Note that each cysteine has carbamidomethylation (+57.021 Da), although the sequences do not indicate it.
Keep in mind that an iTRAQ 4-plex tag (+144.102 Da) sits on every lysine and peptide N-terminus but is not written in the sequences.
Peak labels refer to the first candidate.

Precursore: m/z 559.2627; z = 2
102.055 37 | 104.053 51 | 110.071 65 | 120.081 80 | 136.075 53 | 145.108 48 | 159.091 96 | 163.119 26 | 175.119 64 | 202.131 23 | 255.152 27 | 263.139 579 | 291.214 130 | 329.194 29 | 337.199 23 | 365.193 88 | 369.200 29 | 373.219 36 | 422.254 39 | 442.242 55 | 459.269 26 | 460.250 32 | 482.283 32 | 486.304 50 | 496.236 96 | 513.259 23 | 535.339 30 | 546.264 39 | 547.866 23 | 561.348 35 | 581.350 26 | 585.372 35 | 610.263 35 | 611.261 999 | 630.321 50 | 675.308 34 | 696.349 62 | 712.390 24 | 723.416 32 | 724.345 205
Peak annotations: 104.053 = immonium M; 120.081 = immonium F; 136.075 = immonium Y; 145.108 = whole tag; 202.131 = b1; 263.139 = y2; 337.199 = a2; 365.193 = b2; 496.236 = b3; 611.261 = b4; 696.349 = a5; 724.345 = b5
Shortlist:
  GYMDLMPF (98%)
Mods: only the fixed ones | Matched intensity: 67% | Cleavages seen: 6 of 7 | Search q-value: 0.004 | From protein: Thioredoxin-like protein 1 (Txnl1, Q8CDN6) | Organism: Mus musculus | Termini: one end was not made by the enzyme | Residues whose order the peaks leave open: P7-F8

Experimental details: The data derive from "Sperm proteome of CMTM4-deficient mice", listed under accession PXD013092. Sampled organism(s): Mus musculus. Experimental condition: material: sperm; itraq mix: Cmtm4 knockout and wild type. Digested with trypsin. Measurements were performed with Q Exactive as the instrument.